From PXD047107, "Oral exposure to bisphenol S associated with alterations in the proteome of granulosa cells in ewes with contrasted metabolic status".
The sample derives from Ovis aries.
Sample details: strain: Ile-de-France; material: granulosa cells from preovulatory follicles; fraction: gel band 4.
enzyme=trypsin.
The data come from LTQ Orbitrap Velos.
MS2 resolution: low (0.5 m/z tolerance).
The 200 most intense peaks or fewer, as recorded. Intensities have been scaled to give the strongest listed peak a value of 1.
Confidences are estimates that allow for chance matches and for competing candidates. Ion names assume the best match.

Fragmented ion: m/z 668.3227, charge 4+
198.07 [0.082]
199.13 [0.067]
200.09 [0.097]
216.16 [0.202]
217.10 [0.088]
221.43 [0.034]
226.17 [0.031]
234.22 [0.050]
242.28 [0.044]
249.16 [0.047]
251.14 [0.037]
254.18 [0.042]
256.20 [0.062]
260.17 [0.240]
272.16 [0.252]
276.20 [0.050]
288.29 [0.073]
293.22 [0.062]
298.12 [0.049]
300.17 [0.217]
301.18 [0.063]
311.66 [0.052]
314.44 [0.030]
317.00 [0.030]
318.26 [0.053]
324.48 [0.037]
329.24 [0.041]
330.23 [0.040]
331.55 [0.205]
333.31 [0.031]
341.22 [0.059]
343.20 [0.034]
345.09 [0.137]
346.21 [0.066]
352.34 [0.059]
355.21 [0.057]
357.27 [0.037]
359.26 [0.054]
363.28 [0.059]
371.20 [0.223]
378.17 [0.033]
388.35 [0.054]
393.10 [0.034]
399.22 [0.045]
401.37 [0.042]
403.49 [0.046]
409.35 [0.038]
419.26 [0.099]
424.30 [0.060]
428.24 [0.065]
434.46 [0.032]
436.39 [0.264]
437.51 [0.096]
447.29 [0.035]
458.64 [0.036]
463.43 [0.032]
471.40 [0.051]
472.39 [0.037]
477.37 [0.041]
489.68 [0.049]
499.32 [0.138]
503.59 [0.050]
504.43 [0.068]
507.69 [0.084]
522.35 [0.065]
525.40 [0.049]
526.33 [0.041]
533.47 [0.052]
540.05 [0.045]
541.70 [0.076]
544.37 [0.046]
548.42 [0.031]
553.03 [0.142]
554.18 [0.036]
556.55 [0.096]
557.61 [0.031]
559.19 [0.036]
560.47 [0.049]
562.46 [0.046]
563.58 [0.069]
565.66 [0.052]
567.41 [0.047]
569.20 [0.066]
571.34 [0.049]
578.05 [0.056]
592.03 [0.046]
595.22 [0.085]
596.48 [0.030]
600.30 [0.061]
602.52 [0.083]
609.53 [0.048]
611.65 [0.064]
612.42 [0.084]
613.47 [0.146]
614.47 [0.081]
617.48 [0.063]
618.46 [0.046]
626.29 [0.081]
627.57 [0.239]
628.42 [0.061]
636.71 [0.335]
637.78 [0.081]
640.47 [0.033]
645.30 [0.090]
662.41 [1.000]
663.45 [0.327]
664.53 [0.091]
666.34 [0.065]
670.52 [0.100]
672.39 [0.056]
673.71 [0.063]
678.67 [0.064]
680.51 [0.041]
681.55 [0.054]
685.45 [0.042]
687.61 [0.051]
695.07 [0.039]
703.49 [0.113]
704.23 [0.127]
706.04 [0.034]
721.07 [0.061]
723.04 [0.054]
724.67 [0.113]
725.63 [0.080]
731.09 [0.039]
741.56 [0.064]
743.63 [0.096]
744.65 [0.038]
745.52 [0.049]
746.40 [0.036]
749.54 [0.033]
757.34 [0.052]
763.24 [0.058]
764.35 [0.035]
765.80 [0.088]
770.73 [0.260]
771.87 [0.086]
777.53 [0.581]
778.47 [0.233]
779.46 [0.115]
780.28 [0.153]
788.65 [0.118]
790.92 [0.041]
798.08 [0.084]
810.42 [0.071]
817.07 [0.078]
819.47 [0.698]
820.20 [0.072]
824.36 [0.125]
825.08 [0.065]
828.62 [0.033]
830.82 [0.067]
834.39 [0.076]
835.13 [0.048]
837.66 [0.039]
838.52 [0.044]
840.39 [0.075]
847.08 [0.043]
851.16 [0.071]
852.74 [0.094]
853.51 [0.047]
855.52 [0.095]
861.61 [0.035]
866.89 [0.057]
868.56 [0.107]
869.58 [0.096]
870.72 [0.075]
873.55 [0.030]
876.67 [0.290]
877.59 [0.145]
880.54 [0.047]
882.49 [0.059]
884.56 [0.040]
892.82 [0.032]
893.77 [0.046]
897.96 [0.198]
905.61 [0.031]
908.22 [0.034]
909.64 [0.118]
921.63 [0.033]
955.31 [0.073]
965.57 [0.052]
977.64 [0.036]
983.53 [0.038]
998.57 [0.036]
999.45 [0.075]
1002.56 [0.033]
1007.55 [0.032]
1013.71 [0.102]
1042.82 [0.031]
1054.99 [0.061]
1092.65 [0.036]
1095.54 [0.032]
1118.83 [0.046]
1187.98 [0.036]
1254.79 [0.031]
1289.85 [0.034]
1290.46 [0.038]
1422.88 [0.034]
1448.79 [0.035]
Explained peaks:
* 436.39 = y3 +NFR
* 662.41 = y5 +PE
* 777.53 = y6 +D
* 876.67 = y7 +V
* 1013.71 = y8 +H
* 1254.79 = y10 +KL
* 765.80 = y12 2+ +C[Carbamidomethyl]D
* 556.55 = y13 3+ +H
* 819.47 = y20 3+
* 216.16 = b2 +[Carbamidomethyl]-GT
* 363.28 = b3 +F
* 562.46 = b5 +AQ
* 897.96 = b15 2+
* 419.26 = y3-NH3
* 437.51 = y3 M+1
* 663.45 = y5 M+1
* 778.47 = y6 M+1
* 877.59 = y7 M+1
Peptide call: [Carbamidomethyl]-GTFAQLSELHC[Carbamidomethyl]DKLHVDPENFR (prob. 75%)
Measured neutral mass: 2669.262 Da